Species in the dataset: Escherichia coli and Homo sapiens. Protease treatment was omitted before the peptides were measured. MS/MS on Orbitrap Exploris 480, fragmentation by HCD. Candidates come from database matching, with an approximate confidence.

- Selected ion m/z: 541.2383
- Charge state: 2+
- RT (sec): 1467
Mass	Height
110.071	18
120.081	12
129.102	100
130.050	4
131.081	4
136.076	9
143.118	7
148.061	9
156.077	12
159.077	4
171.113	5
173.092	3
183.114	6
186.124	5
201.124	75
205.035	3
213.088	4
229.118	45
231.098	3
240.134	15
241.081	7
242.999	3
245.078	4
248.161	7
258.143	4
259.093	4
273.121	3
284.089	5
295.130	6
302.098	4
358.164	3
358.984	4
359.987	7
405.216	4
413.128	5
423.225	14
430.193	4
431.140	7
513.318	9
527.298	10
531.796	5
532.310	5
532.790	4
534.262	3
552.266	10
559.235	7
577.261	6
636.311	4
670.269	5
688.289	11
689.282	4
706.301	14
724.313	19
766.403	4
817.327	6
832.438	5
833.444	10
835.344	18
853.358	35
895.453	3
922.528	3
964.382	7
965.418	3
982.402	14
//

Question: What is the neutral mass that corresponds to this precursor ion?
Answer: Mass (neutral) 1080.462 Da, computed as (m/z − 1.00728) × 2.

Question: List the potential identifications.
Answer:
#1 VEEGDEKFE (99%)

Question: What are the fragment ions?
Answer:
120.08,immonium F
130.05,y1-H2O+
148.06,y1+
201.12,a2+
229.12,b2+
231.10,int EE-CO
240.13,int EK-H2O
241.08,int EE-H2O
245.08,int DE
258.14,int EK
259.09,int EE
284.09,int EGD-H2O
295.13,y2+
302.10,int EGD
358.16,b3+
405.22,y3-H2O+
423.23,y3+
430.19,int GDEK
431.14,int EEGD
534.26,y4-H2O+
552.27,y4+
706.30,y6-H2O+
724.31,y6+
835.34,y7-H2O+
853.36,y7+
964.38,y8-H2O+
982.40,y8+

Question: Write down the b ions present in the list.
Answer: b2 and b3.